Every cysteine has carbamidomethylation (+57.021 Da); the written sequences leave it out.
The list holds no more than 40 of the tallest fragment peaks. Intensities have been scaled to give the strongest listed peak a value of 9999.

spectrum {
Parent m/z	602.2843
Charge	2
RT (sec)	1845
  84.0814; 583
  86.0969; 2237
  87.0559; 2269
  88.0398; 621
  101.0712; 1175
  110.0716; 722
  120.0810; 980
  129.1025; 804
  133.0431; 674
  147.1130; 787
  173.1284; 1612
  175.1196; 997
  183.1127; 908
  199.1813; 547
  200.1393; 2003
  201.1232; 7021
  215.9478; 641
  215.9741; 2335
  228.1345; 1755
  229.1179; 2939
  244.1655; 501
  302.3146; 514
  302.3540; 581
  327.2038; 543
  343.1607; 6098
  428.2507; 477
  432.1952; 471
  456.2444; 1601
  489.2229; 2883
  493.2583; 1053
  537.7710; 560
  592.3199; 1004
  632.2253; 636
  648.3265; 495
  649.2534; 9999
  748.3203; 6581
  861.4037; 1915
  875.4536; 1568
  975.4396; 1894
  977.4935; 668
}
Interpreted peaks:
  86.0969 immonium L/I
  87.0559 immonium N
  88.0398 a1+
  133.0431 immonium C(cam)
  175.1196 y1+
  200.1393 int(LN-CO)
  201.1232 a2+
  228.1345 int(LN)
  229.1179 b2+
  327.2038 int(NLV)
  343.1607 b3+
  428.2507 a4+
  456.2444 b4+
  489.2229 y4+
  632.2253 y5-NH3+
  649.2534 y5+
  748.3203 y6+
  861.4037 y7+
  975.4396 y8+
Suggested sequence: DLNLVCGPCR, probability 0.99
PTMs: only the fixed ones
Theoretical neutral mass: 1202.5536 Da
Precursor error: +0.4 ppm
Matched intensity: 74%
Observed mass: 1202.554 Da
Order taken from the database: D1-L2, G7-C9

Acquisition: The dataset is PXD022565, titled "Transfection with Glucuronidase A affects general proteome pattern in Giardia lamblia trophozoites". Organism: Giardia duodenalis assemblage B. The sample: strain: WBC6; material: trophozoites; genotype: wild type (untransfected); medium: modified TYI-S-33. Digestion was done with trypsin. For these measurements the instrument was Q Exactive HF and fragmentation was done by HCD.